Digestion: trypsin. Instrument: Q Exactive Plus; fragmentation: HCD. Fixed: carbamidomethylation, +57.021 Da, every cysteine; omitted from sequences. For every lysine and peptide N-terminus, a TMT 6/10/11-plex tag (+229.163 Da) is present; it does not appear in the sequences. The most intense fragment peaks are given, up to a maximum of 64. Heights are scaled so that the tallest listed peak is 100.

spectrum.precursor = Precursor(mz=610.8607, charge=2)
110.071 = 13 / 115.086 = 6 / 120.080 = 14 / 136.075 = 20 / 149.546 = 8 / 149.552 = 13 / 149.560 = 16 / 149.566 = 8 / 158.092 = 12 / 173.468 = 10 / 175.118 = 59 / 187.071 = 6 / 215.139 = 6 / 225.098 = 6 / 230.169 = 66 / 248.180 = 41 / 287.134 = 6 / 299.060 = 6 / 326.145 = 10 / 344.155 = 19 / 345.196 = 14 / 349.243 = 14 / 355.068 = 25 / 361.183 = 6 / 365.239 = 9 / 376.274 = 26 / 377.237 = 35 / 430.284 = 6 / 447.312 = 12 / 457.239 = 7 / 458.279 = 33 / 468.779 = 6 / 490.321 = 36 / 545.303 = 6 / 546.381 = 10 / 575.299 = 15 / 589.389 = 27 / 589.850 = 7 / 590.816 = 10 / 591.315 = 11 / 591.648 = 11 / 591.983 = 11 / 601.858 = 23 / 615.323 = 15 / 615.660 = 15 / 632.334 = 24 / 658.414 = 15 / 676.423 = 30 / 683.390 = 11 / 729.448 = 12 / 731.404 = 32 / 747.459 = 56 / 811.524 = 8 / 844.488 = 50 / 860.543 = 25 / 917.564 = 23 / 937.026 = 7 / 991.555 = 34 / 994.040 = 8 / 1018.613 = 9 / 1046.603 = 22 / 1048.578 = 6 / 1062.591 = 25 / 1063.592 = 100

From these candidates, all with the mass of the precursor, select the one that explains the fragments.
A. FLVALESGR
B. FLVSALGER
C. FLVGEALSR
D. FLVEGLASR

It's B: FLVSALGER. Count of matched b and y ions: 8 for A, 14 for B, 8 for C and 8 for D.

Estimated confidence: 99%
Peak identities: 230.17 intact tag | 175.12 y_1 | 747.46 b_5 | 844.49 y_8 | 490.32 b_2 | 377.24 b_1 | 731.40 y_7 | 676.42 b_4 | 589.39 b_3 | 860.54 b_6 | 632.33 y_6 | 601.86 parent-H2O++ | 917.56 b_7 | 1046.60 b_8 | 344.16 y_3-NH3 | 658.41 b_4-H2O | 120.08 imm F | 349.24 a_1 | 729.45 b_5-H2O | 158.09 y_1-NH3 | 1018.61 a_8 | 457.24 y_4-NH3 | 187.07 internal GE | 287.13 y_2-NH3 | 545.30 y_5 | 361.18 y_3